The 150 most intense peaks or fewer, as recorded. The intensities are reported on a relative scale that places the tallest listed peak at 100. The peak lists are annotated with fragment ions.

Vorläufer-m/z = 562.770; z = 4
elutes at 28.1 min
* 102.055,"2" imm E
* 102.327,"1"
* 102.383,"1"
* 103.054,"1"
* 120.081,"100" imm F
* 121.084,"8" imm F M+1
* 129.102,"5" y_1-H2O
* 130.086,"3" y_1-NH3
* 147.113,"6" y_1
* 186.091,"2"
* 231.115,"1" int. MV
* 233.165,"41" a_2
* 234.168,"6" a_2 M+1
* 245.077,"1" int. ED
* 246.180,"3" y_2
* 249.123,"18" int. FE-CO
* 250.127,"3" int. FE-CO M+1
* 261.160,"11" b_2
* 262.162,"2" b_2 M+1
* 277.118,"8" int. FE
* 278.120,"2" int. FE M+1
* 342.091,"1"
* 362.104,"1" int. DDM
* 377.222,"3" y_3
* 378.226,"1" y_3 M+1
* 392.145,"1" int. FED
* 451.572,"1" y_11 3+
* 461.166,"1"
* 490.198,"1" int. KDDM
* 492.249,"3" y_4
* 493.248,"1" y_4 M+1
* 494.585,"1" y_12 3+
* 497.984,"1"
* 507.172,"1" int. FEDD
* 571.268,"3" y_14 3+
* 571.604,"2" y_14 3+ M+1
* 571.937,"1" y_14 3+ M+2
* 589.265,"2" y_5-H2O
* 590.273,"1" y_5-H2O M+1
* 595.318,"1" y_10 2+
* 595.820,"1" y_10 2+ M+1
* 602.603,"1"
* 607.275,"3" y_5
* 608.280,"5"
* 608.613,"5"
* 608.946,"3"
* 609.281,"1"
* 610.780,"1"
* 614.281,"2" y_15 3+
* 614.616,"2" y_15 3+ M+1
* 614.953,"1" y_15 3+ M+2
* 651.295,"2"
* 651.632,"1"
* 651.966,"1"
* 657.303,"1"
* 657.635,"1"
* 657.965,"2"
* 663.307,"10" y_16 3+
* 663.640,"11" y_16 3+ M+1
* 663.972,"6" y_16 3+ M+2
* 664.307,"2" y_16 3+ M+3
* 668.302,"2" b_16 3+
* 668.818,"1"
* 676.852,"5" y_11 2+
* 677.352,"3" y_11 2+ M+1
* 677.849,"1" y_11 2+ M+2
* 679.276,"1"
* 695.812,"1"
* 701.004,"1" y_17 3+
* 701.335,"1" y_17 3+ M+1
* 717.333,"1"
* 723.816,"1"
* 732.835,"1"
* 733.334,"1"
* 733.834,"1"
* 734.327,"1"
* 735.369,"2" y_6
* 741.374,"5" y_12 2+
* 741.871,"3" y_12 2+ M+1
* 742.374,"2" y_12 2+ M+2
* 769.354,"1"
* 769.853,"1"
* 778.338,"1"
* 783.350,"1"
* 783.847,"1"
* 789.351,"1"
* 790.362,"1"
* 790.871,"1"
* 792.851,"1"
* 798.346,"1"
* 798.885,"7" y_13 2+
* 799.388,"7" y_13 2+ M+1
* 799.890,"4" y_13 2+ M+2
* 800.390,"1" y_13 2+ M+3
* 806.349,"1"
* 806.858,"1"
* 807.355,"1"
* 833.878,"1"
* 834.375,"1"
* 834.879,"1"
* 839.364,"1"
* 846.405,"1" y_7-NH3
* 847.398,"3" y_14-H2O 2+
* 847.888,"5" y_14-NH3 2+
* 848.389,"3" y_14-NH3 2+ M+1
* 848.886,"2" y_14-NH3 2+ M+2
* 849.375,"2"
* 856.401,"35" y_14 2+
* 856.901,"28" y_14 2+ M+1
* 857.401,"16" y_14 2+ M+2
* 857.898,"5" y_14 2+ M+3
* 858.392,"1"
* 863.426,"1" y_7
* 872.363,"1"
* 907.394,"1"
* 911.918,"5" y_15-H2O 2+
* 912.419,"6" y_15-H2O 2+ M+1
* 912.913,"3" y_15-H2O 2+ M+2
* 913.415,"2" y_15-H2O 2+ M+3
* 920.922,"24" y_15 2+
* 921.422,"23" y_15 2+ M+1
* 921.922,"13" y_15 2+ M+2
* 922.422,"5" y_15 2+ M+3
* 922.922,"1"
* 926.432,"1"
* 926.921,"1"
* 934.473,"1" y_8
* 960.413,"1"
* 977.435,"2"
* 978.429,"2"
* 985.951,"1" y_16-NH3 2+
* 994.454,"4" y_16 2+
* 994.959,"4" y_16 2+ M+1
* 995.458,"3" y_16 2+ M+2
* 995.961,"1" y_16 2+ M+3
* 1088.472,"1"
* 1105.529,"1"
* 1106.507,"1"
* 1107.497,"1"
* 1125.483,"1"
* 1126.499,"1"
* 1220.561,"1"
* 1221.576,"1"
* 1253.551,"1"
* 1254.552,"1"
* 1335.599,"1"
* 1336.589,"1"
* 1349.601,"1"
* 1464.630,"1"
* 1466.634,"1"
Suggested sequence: FLFEDDEYRVAQKDDMVK
Confidence: secure
Elemental formula: C100H150N24O33S
Cleavages seen: 16 of 17
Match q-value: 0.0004
Protein match: Trimethylamine methyltransferase (CPZ25_013865, A0A4P9C9U6)
Protein's organism: Eubacterium maltosivorans
Neutral mass: 2247.051 Da

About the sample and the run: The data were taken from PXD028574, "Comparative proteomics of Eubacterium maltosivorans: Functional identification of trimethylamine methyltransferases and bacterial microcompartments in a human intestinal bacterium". The specimen is from Eubacterium maltosivorans. Sample conditions: material: cells; medium: basal medium with 2.5 g/L peptone and 2.5 g/L yeast extract; treatment: betaine; dose: 20 mM; time: late exponential phase. Proteins were proteolysed with trypsin. Peptides were fragmented with HCD and the spectra were recorded on Orbitrap Exploris 480.